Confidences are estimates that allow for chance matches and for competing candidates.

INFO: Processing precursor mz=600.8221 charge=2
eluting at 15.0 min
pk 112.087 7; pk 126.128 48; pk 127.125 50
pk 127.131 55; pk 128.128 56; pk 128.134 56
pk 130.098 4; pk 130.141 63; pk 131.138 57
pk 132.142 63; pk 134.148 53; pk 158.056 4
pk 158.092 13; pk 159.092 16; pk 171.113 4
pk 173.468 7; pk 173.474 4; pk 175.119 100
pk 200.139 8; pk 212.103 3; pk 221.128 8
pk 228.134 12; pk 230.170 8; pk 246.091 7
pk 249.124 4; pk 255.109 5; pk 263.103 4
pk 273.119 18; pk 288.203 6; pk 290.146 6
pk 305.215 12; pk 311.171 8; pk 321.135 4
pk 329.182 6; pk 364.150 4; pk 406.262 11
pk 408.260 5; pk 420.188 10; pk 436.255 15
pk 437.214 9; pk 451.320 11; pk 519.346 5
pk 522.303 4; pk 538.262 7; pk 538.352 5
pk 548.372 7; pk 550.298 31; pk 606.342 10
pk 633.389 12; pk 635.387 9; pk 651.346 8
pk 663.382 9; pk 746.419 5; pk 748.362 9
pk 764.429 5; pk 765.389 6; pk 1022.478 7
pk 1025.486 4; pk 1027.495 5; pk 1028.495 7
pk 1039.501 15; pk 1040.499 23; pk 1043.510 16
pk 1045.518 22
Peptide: (itraq8)-MNLTFDR (99%)
PTMs: an iTRAQ 8-plex tag on the N-terminus | Molecular formula: C45[13C]7H85N14[15N]O15S | Theoretical neutral mass: 1199.6275 Da | Precursor error: +1.7 ppm | Bonds covered: 6 of 6 | From protein: Aromatic amino acid aminotransferase 2 (ARO9, P38840) | Residues: 187-193 | Protein's organism: Saccharomyces cerevisiae | Precursor neutral mass: 1199.630 Da | Order not fixed by the main ion series: none
Ion assignments: 175.119 [y1], 290.146 [y2], 437.214 [y3], 538.262 [y4], 651.346 [y5], 765.389 [y6], 436.255 [b1], 550.298 [b2], 663.382 [b3], 764.429 [b4], 158.092 [y1-NH3], 273.119 [y2-NH3], 420.188 [y3-NH3], 748.362 [y6-NH3], 746.419 [b4-H2O], 408.260 [a1], 522.303 [a2], 635.387 [a3], 311.171 [NLT-H2O internal], 329.182 [NLT internal], 364.150 [TFD internal], 112.087 [imm R-NH3], 305.215 [cleaved tag]

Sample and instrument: The sample derives from Saccharomyces cerevisiae. The study presents a quality control platform for isobaric-tag (TMTpro) quantification built on a Triple Knock-Out yeast digest standard, in which knockout channels reveal ratio compression from ion interference. Labelled standard digests are acquired with different acquisition methods to compare interference and instrument performance. The digestion used trypsin. These are HCD spectra.